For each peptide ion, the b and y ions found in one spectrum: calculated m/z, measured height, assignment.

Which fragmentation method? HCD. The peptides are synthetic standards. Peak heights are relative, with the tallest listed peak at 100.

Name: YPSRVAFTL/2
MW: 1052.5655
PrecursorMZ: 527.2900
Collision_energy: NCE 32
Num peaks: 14
132.102 52 y1
233.150 67 y2
261.123 5 b2
337.685 7 b6(2+)
380.218 17 y3
445.758 31 y8(2+)
504.257 10 b4
603.325 7 b5
674.362 44 b6
706.425 6 y6
793.457 94 y7
821.430 70 b7
890.509 100 y8
922.478 21 b8

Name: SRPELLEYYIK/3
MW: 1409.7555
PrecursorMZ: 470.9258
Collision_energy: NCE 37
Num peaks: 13
147.113 38 y1
244.140 18 b2
260.197 27 y2
341.193 6 b3
423.260 15 y3
470.236 100 b4
583.320 60 b5
584.318 15 y9(2+)
586.324 15 y4
696.404 14 b6
715.366 15 y5
825.446 5 b7
828.450 6 y6

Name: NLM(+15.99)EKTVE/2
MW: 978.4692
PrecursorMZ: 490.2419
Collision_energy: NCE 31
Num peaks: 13
148.060 100 y1
228.134 37 b2
247.129 21 y2
375.170 18 b3
376.678 5 y6(2+)
433.220 13 y7(2+)
476.271 25 y4
504.212 8 b4
605.314 70 y5
632.307 11 b5
733.355 39 b6
752.349 85 y6
832.423 8 b7

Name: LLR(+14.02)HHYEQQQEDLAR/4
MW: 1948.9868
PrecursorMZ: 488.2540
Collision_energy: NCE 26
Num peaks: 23
175.119 12 y1
180.124 2 y3(2+)
246.156 41 y2
336.209 7 b5(2+)
359.240 36 y3
364.530 15 b8(3+)
397.292 2 b3
407.216 21 b9(3+)
417.740 9 b6(2+)
449.902 2 b10(3+)
474.267 89 y4
482.262 35 b7(2+)
534.351 3 b4
546.291 100 b8(2+)
603.310 74 y5
610.320 89 b9(2+)
671.410 8 b5
674.349 35 b10(2+)
731.368 15 y6
738.871 2 b11(2+)
796.384 8 b12(2+)
834.473 5 b6
963.516 2 b7

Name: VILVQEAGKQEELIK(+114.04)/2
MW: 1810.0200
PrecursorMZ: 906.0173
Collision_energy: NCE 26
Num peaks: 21
213.160 21 b2
261.156 100 y1
326.244 30 b3
374.240 47 y2
425.312 9 b4
487.324 16 y3
662.859 22 b12(2+)
682.413 8 b6
719.401 10 b13(2+)
743.399 12 y12(2+)
753.451 7 b7
799.941 13 y13(2+)
1058.584 16 y8
1066.625 8 b10
1129.621 14 y9
1258.664 16 y10
1324.711 19 b12
1386.722 12 y11
1437.795 34 b13
1485.791 8 y12
1550.879 38 b14

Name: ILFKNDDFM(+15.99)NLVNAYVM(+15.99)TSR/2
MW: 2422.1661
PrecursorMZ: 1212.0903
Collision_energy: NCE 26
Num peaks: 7
510.234 50 y4
731.409 50 b6
772.366 50 y6
843.403 50 y7
846.436 100 b7
957.446 100 y8
1056.514 50 y9

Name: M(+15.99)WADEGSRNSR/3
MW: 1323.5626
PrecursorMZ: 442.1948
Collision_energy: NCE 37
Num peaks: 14
175.119 21 y1
262.151 8 y2
266.651 2 y4(2+)
310.167 2 y5(2+)
334.122 2 b2
338.678 46 y6(2+)
376.194 16 y3
403.199 100 y7(2+)
405.159 1 b3
460.713 24 y8(2+)
496.231 70 y9(2+)
589.271 18 y10(2+)
676.349 1 y6
805.391 1 y7

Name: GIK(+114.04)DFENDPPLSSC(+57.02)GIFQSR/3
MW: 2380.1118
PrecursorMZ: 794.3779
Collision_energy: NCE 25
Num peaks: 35
171.113 3 b2
175.119 2 y1
262.151 9 y2
390.210 10 y3
413.251 14 b3
434.211 7 y7(2+)
517.233 4 b8(2+)
521.243 4 y9(2+)
528.278 5 b4
537.278 32 y4
565.759 12 b9(2+)
614.286 10 b10(2+)
626.311 16 y11(2+)
650.362 5 y5
670.828 10 b11(2+)
674.838 100 y12(2+)
675.346 97 b5
707.383 36 y6
714.344 5 b12(2+)
732.351 5 y13(2+)
789.372 9 y14(2+)
804.389 7 b6
866.386 3 b15(2+)
867.414 26 y7
918.432 4 b7
922.928 3 b16(2+)
954.446 28 y8
1033.458 40 b8
1041.478 55 y9
1106.010 3 y18(2+)
1130.511 4 b9
1154.562 8 y10
1251.615 18 y11
1340.648 8 b11
1348.668 7 y12

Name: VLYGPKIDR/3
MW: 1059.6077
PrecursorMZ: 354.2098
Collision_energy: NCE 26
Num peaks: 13
175.119 9 y1
213.160 6 b2
266.166 2 y4(2+)
290.146 4 y2
314.692 25 y5(2+)
343.203 51 y6(2+)
403.230 10 y3
424.735 100 y7(2+)
481.277 70 y8(2+)
531.325 9 y4
628.378 14 y5
685.399 34 y6
848.462 5 y7

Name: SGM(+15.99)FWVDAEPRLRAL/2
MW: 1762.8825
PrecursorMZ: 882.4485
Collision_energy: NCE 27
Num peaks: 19
292.096 11 b3
439.165 9 b4
463.283 100 y8(2+)
472.324 5 y4
520.796 4 y9(2+)
625.244 13 b5
663.370 7 y11(2+)
724.312 12 b6
725.478 67 y6
736.904 9 y12(2+)
781.383 13 b13(2+)
810.422 4 y13(2+)
816.901 8 b14(2+)
839.339 21 b7
925.558 58 y8
1039.419 10 b9
1040.585 7 y9
1139.653 4 y10
1325.732 3 y11

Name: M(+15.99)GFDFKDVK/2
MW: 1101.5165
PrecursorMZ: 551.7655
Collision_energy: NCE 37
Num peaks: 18
147.113 73 y1
205.064 27 b2
246.181 100 y2
318.689 2 y5(2+)
352.133 17 b3
361.208 21 y3
376.203 1 y6(2+)
449.737 3 y7(2+)
467.159 14 b4
478.248 4 y8(2+)
489.303 12 y4
614.228 2 b5
636.372 22 y5
742.323 1 b6
751.398 25 y6
857.350 13 b7
898.467 10 y7
955.488 13 y8

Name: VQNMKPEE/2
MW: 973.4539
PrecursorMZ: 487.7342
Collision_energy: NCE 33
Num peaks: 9
148.060 17 y1
228.134 62 b2
277.103 5 y2
342.177 17 b3
374.156 100 y3
502.251 49 y4
633.291 18 y5
747.334 70 y6
875.393 13 y7